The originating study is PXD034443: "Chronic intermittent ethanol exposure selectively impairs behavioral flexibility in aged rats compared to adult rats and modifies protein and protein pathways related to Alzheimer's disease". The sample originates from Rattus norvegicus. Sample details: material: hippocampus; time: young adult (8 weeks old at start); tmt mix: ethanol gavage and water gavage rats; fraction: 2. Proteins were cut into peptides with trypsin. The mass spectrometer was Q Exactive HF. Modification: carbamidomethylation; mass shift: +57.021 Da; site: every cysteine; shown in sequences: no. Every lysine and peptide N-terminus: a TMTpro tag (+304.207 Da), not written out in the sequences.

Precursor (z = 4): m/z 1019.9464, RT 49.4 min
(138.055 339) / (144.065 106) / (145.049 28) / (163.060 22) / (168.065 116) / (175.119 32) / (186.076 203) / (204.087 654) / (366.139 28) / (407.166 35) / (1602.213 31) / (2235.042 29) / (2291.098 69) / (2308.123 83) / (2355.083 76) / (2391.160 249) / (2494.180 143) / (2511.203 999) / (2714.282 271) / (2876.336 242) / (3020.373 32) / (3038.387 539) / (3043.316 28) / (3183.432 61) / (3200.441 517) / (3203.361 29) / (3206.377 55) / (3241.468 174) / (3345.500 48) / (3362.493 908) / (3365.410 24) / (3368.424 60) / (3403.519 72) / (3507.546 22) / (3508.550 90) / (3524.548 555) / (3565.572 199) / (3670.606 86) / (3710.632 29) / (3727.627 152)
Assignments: -
Candidates: unidentified
Measured neutral mass: 4075.756 Da